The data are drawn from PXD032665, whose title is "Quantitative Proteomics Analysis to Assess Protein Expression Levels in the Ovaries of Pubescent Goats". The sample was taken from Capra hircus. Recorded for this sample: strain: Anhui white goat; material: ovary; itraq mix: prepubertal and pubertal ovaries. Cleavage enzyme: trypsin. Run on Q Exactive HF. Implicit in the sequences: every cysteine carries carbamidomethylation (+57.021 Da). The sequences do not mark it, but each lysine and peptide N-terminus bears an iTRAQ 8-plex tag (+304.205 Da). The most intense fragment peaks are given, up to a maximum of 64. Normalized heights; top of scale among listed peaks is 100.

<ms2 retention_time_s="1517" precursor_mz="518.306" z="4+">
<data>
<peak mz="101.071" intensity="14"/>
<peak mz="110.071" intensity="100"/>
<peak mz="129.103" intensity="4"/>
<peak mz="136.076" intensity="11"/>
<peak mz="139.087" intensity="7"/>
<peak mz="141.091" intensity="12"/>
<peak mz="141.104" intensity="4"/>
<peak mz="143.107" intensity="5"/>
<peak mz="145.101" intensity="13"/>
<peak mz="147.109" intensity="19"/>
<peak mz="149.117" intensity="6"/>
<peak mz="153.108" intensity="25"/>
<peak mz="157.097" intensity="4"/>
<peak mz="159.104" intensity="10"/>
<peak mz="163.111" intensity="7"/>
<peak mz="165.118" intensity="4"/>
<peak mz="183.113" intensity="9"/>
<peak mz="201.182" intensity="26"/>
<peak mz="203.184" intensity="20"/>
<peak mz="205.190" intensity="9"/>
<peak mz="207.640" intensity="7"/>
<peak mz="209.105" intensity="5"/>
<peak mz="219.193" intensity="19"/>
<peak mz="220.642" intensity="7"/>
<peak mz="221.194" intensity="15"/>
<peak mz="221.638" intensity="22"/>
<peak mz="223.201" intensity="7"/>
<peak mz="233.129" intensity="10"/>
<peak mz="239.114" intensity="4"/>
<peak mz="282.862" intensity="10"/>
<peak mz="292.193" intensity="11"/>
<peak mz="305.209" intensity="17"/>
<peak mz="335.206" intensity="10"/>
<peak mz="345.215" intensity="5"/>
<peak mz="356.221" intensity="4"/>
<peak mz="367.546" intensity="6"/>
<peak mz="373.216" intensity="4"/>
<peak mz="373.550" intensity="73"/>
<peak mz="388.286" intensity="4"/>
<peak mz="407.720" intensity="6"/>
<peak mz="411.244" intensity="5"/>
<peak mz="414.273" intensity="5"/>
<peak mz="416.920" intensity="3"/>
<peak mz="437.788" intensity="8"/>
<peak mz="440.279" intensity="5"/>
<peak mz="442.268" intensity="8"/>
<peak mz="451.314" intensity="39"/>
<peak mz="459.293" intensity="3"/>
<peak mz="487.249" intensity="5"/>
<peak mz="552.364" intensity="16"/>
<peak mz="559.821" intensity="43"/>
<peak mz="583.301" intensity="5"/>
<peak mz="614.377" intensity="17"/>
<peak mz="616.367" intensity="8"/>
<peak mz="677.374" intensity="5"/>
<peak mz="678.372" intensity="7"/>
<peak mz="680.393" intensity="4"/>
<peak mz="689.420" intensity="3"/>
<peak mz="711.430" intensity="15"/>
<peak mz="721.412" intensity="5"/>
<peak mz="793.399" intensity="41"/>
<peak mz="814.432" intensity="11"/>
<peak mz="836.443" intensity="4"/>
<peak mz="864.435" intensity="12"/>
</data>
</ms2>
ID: HKEDLQPYK
Conf.: near certain
Lower-ranked matches: none found
Calculated mass: 2069.2038 Da; Explained intensity: 50%
Peak annotations: 110.071 (imm(H)), 373.550 (b4(3+)), 559.821 (b4(2+)), 451.314 (y1), 221.638 (b1(2+)), 305.209 (intact tag), 614.377 (y2), 711.430 (y3), 101.071 (imm(Q)), 292.193 (b2(3+)), 136.076 (imm(Y)), 335.206 (b3(3+)), 442.268 (b1), 616.367 (b5(2+)), 437.788 (b2(2+)), 411.244 (b5(3+)), 677.374 (internal KED), 414.273 (a1), 356.221 (y3(2+)), 680.393 (b6(2+))